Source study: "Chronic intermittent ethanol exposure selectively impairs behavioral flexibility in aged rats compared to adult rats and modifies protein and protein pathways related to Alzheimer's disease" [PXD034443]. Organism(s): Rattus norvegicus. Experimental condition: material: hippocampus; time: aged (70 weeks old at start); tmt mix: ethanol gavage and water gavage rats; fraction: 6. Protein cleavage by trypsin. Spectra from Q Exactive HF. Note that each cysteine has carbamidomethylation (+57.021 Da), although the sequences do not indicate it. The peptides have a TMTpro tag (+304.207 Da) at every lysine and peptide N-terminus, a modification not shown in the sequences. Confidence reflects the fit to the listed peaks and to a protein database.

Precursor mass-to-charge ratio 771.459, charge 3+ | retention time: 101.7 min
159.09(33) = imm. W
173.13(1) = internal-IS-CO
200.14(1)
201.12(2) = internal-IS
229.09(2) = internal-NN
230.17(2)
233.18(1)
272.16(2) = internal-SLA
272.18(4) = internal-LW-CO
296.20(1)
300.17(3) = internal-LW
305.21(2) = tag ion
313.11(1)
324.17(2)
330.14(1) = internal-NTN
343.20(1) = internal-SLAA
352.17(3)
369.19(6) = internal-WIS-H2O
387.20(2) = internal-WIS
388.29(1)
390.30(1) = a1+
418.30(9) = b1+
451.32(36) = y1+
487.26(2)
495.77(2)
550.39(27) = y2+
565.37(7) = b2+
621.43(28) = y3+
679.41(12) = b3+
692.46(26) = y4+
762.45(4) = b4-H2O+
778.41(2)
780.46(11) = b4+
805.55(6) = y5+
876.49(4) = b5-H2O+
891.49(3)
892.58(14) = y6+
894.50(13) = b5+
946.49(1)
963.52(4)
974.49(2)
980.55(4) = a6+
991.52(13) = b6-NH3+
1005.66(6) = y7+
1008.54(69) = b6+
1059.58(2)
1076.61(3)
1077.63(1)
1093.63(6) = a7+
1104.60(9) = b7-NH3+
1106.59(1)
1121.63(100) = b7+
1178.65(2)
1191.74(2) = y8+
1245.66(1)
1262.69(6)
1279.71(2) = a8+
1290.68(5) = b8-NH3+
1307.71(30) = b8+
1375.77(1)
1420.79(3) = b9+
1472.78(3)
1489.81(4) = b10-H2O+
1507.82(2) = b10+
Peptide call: IFNTNNLWISLAAVK
P(correct): 99%
Not ruled out: none close
PTMs: only the fixed ones
Molecular formula: C96[13C]14H176N22[15N]4O27
Calculated mass: 2311.3549 Da
Share of listed intensity explained: 91%
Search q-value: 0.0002
Source protein: UTP--glucose-1-phosphate uridylyltransferase (Ugp2, A0A9K3Y8H8)
Measured neutral mass: 2311.355 Da
Order taken from the database: none